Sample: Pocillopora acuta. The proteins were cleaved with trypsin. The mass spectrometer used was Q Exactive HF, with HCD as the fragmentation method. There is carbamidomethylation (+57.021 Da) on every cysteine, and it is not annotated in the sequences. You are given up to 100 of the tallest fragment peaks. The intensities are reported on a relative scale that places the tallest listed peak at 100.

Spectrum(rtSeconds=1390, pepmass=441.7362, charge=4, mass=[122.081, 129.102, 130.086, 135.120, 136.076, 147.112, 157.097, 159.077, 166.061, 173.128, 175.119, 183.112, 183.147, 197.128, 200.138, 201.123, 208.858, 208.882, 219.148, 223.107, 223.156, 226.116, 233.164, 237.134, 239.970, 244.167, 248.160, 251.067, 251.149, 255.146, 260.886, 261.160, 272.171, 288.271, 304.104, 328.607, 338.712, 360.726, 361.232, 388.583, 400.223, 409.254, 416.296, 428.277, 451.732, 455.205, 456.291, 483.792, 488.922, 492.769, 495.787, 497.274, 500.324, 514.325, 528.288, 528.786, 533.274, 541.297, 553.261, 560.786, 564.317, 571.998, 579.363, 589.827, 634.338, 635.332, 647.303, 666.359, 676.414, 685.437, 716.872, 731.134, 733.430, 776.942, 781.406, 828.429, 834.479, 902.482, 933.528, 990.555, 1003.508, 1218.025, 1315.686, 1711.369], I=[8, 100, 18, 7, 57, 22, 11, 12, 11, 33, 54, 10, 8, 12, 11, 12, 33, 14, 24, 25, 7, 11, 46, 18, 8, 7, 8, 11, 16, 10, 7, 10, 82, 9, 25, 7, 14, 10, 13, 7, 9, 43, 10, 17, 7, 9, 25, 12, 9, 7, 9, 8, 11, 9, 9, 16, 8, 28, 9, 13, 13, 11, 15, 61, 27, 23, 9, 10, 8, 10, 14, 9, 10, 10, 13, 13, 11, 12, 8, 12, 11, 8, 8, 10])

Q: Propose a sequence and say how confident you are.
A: FIASAM[Oxidation]HGVTGPYLKR, firm, 99%

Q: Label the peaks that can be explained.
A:
175.12	y1 +R
416.30	y3 +LK
579.36	y4 +Y
676.41	y5 +P
338.71	y5^2+
733.43	y6 +G
834.48	y7 +T
990.56	y9 +GV
495.79	y9^2+
564.32	y10^2+ +H
716.87	y13^2+ +SAM[Oxidation]
261.16	b2 +FI
200.14	y3-17^2+
233.16	a2
136.08	imm. Y

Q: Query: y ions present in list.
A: y1, y3, y4, y5, y6, y7, y9, y10 and y13.

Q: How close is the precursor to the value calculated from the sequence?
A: Against the calculated m/z of 441.7370, the error is -1.8 ppm.

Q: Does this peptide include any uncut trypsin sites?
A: The count is 1, after K15.

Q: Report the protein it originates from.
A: phosphoglucomutase (alpha-D-glucose-1,6-bisphosphate-dependent) (pdam_00017446, A0A3M6U776, Pocillopora damicornis), residues 220 to 235 (shared; other genes: 1).